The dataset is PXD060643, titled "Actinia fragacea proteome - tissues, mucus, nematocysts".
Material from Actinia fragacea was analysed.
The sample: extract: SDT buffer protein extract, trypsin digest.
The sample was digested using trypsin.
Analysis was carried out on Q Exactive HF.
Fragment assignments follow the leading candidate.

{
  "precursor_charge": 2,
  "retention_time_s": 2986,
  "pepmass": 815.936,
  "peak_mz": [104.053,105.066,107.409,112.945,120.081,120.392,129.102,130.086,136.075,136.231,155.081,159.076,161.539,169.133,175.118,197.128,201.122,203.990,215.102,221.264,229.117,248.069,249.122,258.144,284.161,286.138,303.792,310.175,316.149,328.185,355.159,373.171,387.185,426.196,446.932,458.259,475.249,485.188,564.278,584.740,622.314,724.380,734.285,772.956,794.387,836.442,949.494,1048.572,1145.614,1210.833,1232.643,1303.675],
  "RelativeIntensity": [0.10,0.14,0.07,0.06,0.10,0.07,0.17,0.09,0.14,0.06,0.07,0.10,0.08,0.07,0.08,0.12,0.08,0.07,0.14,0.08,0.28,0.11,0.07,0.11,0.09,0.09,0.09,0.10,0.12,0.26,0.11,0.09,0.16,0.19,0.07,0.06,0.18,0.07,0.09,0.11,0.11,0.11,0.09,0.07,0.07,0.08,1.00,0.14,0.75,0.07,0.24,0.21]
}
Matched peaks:
310.18,y2 +YK
724.38,y6
949.49,y8 +PQ
475.25,y8++
1048.57,y9 +V
1145.61,y10 +P
1232.64,y11 +S
1303.68,y12 +A
229.12,b2 +ID
328.19,b3 +V
129.10,y1-H2O
130.09,y1-NH3
201.12,a2
159.08,internal AS
169.13,internal PV-CO
197.13,internal PV
215.10,internal DV
258.14,internal VAS
284.16,internal SPV
286.14,internal DVA
373.17,internal DVAS
426.20,internal PQAE
622.31,internal PVPQAE
136.08,Imm-Y
Sequence: IDVASPVPQAETIYK
Confidence: near certain, 99%
Mods: none
Formula: C74H119N17O24
Monoisotopic mass: 1629.8614 Da
Precursor neutral mass: 1629.857 Da
Order not fixed by the main ion series: I1-D2, P8-Q9, A10-I13, Y14-K15